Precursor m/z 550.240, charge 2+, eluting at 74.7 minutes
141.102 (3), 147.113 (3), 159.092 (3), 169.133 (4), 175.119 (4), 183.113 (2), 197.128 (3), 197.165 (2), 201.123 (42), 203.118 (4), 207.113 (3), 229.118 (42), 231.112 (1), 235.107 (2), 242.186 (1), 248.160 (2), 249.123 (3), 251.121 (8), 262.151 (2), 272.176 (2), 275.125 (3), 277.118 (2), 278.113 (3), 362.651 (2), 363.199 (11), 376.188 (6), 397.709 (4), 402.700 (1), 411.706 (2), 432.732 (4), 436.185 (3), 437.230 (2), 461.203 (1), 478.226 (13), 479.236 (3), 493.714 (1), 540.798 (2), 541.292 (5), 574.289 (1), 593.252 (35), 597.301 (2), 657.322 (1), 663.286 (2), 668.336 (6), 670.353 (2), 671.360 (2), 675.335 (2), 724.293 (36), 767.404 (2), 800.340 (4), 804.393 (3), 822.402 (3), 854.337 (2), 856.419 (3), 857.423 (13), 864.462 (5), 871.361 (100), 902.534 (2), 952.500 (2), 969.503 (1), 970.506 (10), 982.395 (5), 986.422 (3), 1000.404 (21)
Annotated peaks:
871.361 → y7
229.118 → b2
201.123 → a2
724.293 → y6
593.252 → y5
1000.404 → y8
478.226 → y4
363.199 → y3
376.188 → b3
982.395 → y8-H2O
175.119 → y1
436.185 → y7++
249.123 → int(EF-CO)
854.337 → y7-NH3
262.151 → y2
362.651 → y6++
277.118 → int(EF)
461.203 → y4-NH3
Top candidate: VEFMDDTSR
Certainty: firm, 99%
Modified residues: none
Elemental formula: C45H70N12O18S
Monoisotopic mass: 1098.4652 Da
Bonds covered: 8 of 8
Taxon: Mus musculus

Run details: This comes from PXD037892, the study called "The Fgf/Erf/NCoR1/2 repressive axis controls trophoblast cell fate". The sample is from Mus musculus. Proteins were subjected to digestion with trypsin. Frag. method: HCD.